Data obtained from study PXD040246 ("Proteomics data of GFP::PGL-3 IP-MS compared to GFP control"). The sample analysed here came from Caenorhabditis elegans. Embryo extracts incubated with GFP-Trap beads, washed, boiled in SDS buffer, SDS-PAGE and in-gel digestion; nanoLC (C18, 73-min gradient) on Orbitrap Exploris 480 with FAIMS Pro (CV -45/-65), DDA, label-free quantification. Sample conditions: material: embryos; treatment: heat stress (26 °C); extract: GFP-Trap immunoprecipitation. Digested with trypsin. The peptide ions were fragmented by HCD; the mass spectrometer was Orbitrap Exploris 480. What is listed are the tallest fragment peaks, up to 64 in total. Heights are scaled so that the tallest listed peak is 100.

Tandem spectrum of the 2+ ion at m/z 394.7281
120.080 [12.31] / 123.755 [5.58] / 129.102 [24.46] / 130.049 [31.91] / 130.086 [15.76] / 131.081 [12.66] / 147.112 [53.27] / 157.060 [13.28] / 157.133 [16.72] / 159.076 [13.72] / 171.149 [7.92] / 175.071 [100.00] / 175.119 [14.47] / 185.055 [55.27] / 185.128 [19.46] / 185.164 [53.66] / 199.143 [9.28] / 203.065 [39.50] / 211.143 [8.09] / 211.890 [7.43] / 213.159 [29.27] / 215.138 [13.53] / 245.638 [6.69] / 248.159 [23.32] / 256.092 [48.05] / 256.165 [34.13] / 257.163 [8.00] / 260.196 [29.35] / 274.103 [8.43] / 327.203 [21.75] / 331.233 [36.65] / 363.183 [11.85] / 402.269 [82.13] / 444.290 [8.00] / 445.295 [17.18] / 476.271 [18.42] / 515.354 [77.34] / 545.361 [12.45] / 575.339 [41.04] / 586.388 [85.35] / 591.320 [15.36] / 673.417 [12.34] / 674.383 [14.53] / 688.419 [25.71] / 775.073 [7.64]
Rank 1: DSALAALK (confidence 99%)
Mods: none
Elemental formula: C34H61N9O12
Mass error: -2.9 ppm
Bonds covered: 7 of 7
Peak identities: y1-H2O at 129.102, y1-NH3 at 130.086, internal SA-CO at 131.081, y1 at 147.112, internal AL-CO at 157.133, internal SA at 159.076, a2 at 175.071, b2-H2O at 185.055, internal AL at 185.128, b2 at 203.065, b3-H2O at 256.092, internal ALA at 256.165, y2 at 260.196, b3 at 274.103, internal ALAA at 327.203, y3 at 331.233, y4 at 402.269, y5 at 515.354, y6 at 586.388, y7 at 673.417